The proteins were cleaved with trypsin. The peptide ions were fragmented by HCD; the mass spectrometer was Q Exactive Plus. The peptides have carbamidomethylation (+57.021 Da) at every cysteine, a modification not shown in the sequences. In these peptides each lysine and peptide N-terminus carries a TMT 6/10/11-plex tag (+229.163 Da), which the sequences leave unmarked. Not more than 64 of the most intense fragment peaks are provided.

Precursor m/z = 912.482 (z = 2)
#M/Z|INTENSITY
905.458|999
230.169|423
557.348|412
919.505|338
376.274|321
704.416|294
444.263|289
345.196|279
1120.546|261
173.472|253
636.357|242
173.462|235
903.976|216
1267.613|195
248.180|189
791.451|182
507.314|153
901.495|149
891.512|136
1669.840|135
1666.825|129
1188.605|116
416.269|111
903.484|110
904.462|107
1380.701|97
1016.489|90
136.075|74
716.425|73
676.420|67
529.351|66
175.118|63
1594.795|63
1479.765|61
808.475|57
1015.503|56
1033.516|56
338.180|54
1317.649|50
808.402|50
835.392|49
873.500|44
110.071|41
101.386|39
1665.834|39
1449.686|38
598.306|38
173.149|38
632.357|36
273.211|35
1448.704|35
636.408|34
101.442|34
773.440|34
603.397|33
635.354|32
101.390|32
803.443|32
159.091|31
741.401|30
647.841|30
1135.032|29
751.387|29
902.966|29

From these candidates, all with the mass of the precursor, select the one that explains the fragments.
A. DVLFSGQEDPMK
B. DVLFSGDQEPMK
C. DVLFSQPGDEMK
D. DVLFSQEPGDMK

Choice C (DVLFSQPGDEMK). A count of matched b and y ions gives 14 for A, 14 for B, 19 for C and 16 for D.

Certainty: almost certain, 99%
Ion assignments: 230.169 -> intact tag, 345.196 -> b1, 376.274 -> y1, 416.269 -> a2, 444.263 -> b2, 507.314 -> y2, 529.351 -> a3, 557.348 -> b3, 636.357 -> y3, 676.420 -> a4, 704.416 -> b4, 751.387 -> y4, 773.440 -> b5-H2O, 791.451 -> b5, 808.402 -> y5, 891.512 -> a6, 901.495 -> b6-H2O, 903.484 -> p-H2O 2+, 903.976 -> p-NH3 2+, 905.458 -> y6, 919.505 -> b6, 1015.503 -> y7-H2O, 1016.489 -> y7-NH3, 1033.516 -> y7, 1120.546 -> y8, 1188.605 -> b9, 1267.613 -> y9, 1317.649 -> b10, 1380.701 -> y10, 1479.765 -> y11